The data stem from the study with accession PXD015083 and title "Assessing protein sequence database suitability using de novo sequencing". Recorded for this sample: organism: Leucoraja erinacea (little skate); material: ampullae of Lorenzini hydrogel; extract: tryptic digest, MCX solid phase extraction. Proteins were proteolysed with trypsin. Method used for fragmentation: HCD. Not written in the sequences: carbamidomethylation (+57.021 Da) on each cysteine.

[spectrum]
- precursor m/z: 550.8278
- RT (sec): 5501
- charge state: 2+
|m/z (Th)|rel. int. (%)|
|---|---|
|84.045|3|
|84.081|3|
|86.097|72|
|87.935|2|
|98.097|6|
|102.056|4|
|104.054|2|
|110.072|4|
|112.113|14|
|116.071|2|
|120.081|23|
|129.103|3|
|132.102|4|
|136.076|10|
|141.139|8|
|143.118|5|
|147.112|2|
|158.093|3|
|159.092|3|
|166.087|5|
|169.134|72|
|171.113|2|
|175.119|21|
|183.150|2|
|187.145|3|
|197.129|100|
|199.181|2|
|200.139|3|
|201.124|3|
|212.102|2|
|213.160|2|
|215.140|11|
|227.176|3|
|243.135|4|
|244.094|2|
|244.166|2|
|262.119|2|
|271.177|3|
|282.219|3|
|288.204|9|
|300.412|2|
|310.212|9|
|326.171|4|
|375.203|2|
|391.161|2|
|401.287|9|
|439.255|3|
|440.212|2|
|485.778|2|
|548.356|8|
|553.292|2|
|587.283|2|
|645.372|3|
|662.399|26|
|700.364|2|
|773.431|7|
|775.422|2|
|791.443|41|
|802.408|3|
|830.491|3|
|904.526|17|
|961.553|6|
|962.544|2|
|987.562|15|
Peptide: (+26)-IGLENFLLR (strong)
Modified residues: an acetaldehyde adduct on the N-terminus | Calculated mass: 1099.6390 Da | Error: +1.9 ppm | Matched intensity: 82% | Cleavages seen: 8 of 8 | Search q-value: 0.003 | Measured neutral mass: 1099.641 Da
Marked peaks:
b2 197.129
Imm-L/I 86.097
a2 169.134
y6 791.443
y5 662.399
Imm-F 120.081
y1 175.119
y7 904.526
a1 112.113
int(LE-CO) 215.140
b3 310.212
y3 401.287
y2 288.204
y4 548.356
y6-H2O 773.431
y8 961.553
int(GL-CO) 143.118
Imm-E 102.056
int(LE) 243.135
b4 439.255
y1-NH3 158.093
y2-NH3 271.177
int(LL) 227.176
a3 282.219
y5-NH3 645.372
Imm-E-H2O 84.045
int(EN) 244.094
int(ENF) 391.161
int(GL) 171.113
int(LL-CO) 199.181
b6 700.364
int(NFL) 375.203
int(NF) 262.119